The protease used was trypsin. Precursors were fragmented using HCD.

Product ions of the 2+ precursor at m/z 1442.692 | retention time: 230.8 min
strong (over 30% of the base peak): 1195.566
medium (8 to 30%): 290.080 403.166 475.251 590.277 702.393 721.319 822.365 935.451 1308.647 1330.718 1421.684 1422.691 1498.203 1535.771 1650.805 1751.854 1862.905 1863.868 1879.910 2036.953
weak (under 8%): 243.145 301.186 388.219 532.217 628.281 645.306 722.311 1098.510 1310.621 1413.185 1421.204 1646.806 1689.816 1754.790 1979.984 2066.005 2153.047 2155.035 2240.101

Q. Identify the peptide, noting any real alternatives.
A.
1) (+43.01)-AKC(+57.02)ELSSSVQTDINLPYLTMDSSGPK 98%

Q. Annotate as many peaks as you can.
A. y3 301.186 | y4 388.219 | y5 475.251 | y6 590.277 | y7 721.319 | y8 822.365 | y9 935.451 | y10 1098.510 | y11 1195.566 | y12 1308.647 | y13 1422.691 | y14 1535.771 | y15 1650.805 | y16 1751.854 | y17 1879.910 | y19 2066.005 | y20 2153.047 | b2 243.145 | b4 532.217 | b5 645.306 | b15 1689.816 | b5-17 628.281 | internal-C(+57.02)E 290.080 | internal-C(+57.02)EL 403.166